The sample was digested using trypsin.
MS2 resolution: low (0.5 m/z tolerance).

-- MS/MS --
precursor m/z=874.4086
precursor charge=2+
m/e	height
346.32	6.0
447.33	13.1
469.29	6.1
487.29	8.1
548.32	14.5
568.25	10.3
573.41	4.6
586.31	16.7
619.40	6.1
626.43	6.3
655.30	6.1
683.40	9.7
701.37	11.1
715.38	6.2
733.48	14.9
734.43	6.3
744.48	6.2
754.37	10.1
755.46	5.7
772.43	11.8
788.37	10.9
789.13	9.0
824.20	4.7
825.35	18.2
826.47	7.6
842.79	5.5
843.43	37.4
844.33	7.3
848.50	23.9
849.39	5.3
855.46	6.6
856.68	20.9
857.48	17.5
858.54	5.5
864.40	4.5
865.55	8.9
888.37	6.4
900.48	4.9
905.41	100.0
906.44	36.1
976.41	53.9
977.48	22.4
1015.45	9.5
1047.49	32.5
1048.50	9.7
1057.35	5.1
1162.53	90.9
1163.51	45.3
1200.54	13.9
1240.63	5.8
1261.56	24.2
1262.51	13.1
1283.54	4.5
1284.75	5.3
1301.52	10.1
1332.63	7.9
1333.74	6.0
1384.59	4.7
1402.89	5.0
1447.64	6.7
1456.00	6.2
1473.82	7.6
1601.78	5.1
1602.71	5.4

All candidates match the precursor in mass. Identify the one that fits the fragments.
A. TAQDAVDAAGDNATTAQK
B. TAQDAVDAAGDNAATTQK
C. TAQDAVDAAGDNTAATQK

A (TAQDAVDAAGDNATTAQK). Matched b and y ions by option: 27 for A, 23 for B and 23 for C.

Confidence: 99%
Explained peaks: y3 = 346.32, y4 = 447.33, b5-H2O = 469.29, b5 = 487.29, y5 = 548.32, b6-H2O = 568.25, b6 = 586.31, y6 = 619.40, b7-H2O = 683.40, b7 = 701.37, y7 = 733.48, y7 13C = 734.43, a8 = 744.48, b8-H2O = 754.37, b8 = 772.43, y16(2+) = 788.37, b9-H2O = 825.35, b9 = 843.43, b9 13C = 844.33, y8 = 848.50, y8 13C = 849.39, parent-H2O(2+) = 865.55, y9-NH3 = 888.37, b10 = 900.48, y9 = 905.41, y9 13C = 906.44, y10 = 976.41, y10 13C = 977.48, b11 = 1015.45, y11 = 1047.49, y11 13C = 1048.50, y12 = 1162.53, y12 13C = 1163.51, b13 = 1200.54, y13 = 1261.56, y13 13C = 1262.51, b14-H2O = 1283.54, b14 = 1301.52, y14 = 1332.63, y14 13C = 1333.74, b15-H2O = 1384.59, y15 = 1447.64, b16 = 1473.82, b17 = 1601.78, b17 13C = 1602.71